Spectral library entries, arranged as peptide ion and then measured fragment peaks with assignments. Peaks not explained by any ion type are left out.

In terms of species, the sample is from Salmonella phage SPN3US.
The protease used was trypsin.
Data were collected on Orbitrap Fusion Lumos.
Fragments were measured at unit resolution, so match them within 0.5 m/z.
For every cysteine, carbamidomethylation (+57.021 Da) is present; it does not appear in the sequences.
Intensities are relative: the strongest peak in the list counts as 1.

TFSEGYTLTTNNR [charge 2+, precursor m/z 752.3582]
(120.13,0.14) "Imm-F"
(136.07,0.13) "Imm-Y"
(175.11,0.45) "y1"
(221.16,1.00) "a2"
(249.05,0.31) "b2"
(318.10,0.10) "b3-18"
(336.12,0.09) "b3"
(386.10,0.12) "y3-17"
(403.10,0.09) "y3"
(504.14,0.15) "y4 or b5-18"
(605.26,0.27) "y5"
(718.34,0.24) "y6"
(719.27,0.13) "y6 13C"
(819.28,0.37) "y7"
(982.39,0.10) "y8 or b9-18"
(1039.33,0.15) "y9"
Chance of being right: 99%

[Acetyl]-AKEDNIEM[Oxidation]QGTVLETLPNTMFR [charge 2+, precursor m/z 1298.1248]
(175.11,0.30) "y1"
(242.14,0.14) "b2"
(322.17,0.12) "y2"
(343.17,0.09) "a3"
(353.22,0.15) "b3-18"
(371.10,0.09) "b3"
(453.26,0.08) "y3"
(468.28,0.12) "b4-18"
(486.16,0.12) "b4"
(554.16,0.11) "y4"
(582.04,0.09) "b5-18"
(583.20,0.15) "b5-17"
(600.21,0.16) "b5"
(685.36,0.17) "a6"
(696.25,0.15) "b6-17"
(713.36,0.17) "b6"
(748.32,0.16) "y6-17"
(765.28,1.00) "y6"
(766.22,0.13) "y6 13C"
(842.44,0.08) "b7"
(878.29,0.18) "y7"
(979.40,0.37) "y8"
(1108.30,0.40) "y9"
(1117.31,0.12) "b9"
(1221.56,0.31) "y10"
(1478.50,0.09) "y13"
(1606.59,0.08) "y14"
Chance of being right: 95%
Other contenders: AK[Acetyl]EDNIEM[Oxidation]QGTVLETLPNTMFR (confidence 5%)

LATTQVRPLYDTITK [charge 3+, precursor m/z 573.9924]
(129.19,0.11) "y1-18"
(136.16,0.04) "Imm-Y"
(147.14,0.13) "y1"
(157.16,0.37) "a2"
(185.20,0.30) "b2"
(230.19,0.08) "y2-18"
(248.18,0.28) "y2"
(286.19,0.04) "b3"
(361.20,0.03) "y3"
(462.30,0.11) "y4"
(515.38,0.05) "b5"
(553.81,0.09) "y9(2+)"
(568.06,0.11) "precursor-18(3+)"
(577.28,0.03) "y5"
(603.38,0.12) "y10(2+)"
(667.42,0.20) "y11(2+)"
(718.01,0.27) "y12(2+)"
(759.46,0.09) "y13-18(2+)"
(768.53,1.00) "y13(2+)"
(795.04,0.25) "y14-18(2+)"
(804.03,0.54) "y14(2+)"
(950.47,0.05) "y8"
Chance of being right: 99%

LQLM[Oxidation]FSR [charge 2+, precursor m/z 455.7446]
(120.20,0.30) "Imm-F"
(157.17,0.29) "y1-18"
(175.16,0.35) "y1"
(214.21,0.12) "a2"
(225.21,0.32) "b2-17"
(242.17,0.65) "b2"
(244.13,0.13) "y2-18"
(262.23,0.15) "y2"
(338.25,0.07) "b3-17"
(355.23,0.09) "b3"
(409.21,0.35) "y3"
(485.25,0.08) "b4-17"
(556.21,0.44) "y4"
(557.17,0.08) "y4 13C"
(669.26,1.00) "y5"
(670.26,0.08) "y5 13C"
(797.29,0.43) "y6"
Chance of being right: 99%

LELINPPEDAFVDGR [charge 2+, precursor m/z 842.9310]
(175.13,0.05) "y1"
(215.12,0.21) "a2"
(232.15,0.42) "y2"
(243.14,0.95) "b2"
(328.18,0.03) "a3"
(338.18,0.04) "b3-18"
(347.14,0.07) "y3"
(356.17,0.62) "b3"
(357.17,0.09) "b3 13C"
(441.31,0.08) "a4"
(446.18,0.04) "y4"
(469.26,0.04) "b4"
(503.26,0.09) "y9(2+)"
(551.71,0.53) "y10(2+)"
(566.30,0.03) "b5-17"
(583.37,0.04) "b5"
(593.23,0.05) "y5"
(664.31,0.27) "y6"
(665.24,0.02) "y6 13C"
(779.32,0.09) "y7"
(908.34,0.06) "y8"
(1005.41,0.32) "y9"
(1006.38,0.02) "y9 13C"
(1102.43,1.00) "y10"
(1103.39,0.13) "y10 13C"
(1216.45,0.28) "y11"
(1217.50,0.03) "y11 13C"
(1329.51,0.04) "y12"
Chance of being right: 99%